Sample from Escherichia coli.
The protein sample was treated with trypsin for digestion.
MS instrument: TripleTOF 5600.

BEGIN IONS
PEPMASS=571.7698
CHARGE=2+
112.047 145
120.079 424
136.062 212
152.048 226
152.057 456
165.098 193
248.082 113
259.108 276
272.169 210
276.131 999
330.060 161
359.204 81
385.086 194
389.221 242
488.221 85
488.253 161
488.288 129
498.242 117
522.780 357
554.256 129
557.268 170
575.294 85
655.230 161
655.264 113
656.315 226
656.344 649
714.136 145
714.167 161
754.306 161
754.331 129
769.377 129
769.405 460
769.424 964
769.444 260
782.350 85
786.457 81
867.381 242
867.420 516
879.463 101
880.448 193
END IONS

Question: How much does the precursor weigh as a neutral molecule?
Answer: In daltons, 1141.525, from (m/z − 1.00728) × 2.

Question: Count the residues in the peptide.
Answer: 9 residues.

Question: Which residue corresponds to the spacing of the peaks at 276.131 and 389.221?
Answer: gap=113.090; residue=leucine or isoleucine (L/I); residue mass=113.084

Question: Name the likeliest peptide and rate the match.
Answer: FQIVS[+79.9663]ESPR (prob. 95%)

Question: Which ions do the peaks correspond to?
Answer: 272.169: y2 +PR, 359.204: y3 +S, 488.253: y4 +E, 754.306: y6 +VS[+79.9663], 867.381: y7 +I, 276.131: b2 +FQ, 389.221: b3 +I, 488.288: b4 +V, 557.268: y5-H3PO4, 656.344: y6-H3PO4, 769.424: y7-H3PO4, 259.108: b2-NH3, 522.780: p-H3PO4++, 120.079: immonium F

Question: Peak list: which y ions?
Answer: y2, y3, y4, y6 and y7.

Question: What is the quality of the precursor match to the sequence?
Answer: Against the calculated m/z of 571.7657, the error is +7.1 ppm.